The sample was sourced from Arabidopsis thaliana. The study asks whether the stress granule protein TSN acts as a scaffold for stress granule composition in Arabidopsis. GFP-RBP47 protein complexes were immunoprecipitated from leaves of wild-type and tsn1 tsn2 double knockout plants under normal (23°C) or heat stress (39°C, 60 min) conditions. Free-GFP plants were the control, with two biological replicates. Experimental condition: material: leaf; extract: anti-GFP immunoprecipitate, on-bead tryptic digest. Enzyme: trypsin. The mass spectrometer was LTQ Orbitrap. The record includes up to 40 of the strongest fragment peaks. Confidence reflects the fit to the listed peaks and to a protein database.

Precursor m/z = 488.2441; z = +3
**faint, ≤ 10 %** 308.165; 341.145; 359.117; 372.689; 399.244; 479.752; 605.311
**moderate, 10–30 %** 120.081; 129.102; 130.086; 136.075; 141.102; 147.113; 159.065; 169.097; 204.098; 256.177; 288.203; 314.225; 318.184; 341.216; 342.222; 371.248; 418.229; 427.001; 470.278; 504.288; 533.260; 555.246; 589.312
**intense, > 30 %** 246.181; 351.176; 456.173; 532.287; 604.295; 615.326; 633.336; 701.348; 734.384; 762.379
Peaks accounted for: 701.348: y(7); 762.379: b(6); 456.173: internal-PADGD; 615.326: b(5)-18; 633.336: b(5); 604.295: y(6); 351.176: y(7)(2+); 246.181: y(2); 734.384: a(6); 532.287: b(4); 533.260: y(5); 129.102: y(1)-18; 120.081: b(2)-17(2+); 418.229: y(4); 169.097: internal-PA; 147.113: y(1); 141.102: internal-PA-28; 130.086: y(1)-17; 256.177: b(2); 308.165: b(5)-18(2+); 359.117: internal-ADGD; 341.145: internal-PADG; 372.689: b(6)-18(2+)
Rank 1: VRFETEPADGDVK (99%)
Mods: none; Elemental formula: C63H99N17O23; Theoretical neutral mass: 1461.7100 Da; Intensity explained: 74%; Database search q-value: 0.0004; Observed mass: 1461.710 Da; Order not fixed by the main ion series: V1-R2, F3-E4, G10-D11